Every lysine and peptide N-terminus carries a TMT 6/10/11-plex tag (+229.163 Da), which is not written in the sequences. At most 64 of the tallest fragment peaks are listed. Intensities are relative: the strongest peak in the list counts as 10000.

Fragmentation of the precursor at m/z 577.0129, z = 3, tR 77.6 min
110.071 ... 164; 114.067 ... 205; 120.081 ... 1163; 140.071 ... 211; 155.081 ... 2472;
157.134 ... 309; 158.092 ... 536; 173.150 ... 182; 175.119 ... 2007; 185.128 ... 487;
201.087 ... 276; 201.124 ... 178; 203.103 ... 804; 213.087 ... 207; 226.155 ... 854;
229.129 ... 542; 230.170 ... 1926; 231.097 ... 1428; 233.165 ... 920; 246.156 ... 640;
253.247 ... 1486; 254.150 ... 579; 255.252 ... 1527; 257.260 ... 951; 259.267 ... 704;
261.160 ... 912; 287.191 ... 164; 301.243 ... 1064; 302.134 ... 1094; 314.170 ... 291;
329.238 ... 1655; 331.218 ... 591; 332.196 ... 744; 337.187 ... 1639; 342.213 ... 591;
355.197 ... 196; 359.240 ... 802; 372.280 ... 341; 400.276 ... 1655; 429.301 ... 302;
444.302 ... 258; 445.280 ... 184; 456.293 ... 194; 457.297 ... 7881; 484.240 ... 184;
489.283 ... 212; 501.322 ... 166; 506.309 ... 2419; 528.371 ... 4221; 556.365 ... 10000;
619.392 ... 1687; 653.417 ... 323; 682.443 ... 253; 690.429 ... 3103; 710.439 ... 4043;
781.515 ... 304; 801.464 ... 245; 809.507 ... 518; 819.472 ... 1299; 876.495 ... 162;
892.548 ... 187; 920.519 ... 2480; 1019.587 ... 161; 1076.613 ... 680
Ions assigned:
175.119 y1+
246.156 y2+
359.240 y3+
506.309 y4+
619.392 y5+
690.429 y6+
819.472 y7+
920.519 y8+
1019.587 y9+
1076.613 y10+
329.238 b1+
400.276 b2+
457.297 b3+
556.365 b4+
653.417 b5+
710.439 b6+
809.507 b7+
158.092 y1-NH3+
229.129 y2-NH3+
342.213 y3-NH3+
489.283 y4-NH3+
801.464 y7-H2O+
892.548 b8-H2O+
301.243 a1+
372.280 a2+
429.301 a3+
528.371 a4+
682.443 a6+
781.515 a7+
155.081 internal PG
157.134 internal AL-CO
185.128 internal AL
201.087 internal EA
201.124 internal VT
203.103 internal TE-CO
213.087 internal TE-H2O
231.097 internal TE
233.165 internal LF-CO
254.150 internal GVP
261.160 internal LF
302.134 internal TEA
314.170 internal EAL
332.196 internal ALF
355.197 internal PGVT
445.280 internal ALFL
484.240 internal PGVTE
120.081 Imm-F
230.170 intact tag
Peptide: VAGVPGVTEALFLAR (99%)
Modifications: only the fixed ones
Chemical formula: C77[13C]4H134N19[15N]O21
Precursor mass error: +1.8 ppm
Matched intensity: 87%
Cleavages seen: 14 of 14
Source protein: Cytoplasmic 60S subunit biogenesis factor REI1 1 (KIW84_060892, A0A9D5A5X3)
Location: 91-105
Species: Pisum sativum
Order not fixed by the main ion series: none

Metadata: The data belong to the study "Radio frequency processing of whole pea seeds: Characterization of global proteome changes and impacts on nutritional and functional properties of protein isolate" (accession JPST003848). The sample under study is from Lathyrus oleraceus subsp. oleraceus. Conditions of this sample: material: seed protein isolate. Enzyme: trypsin. Run on Q Exactive.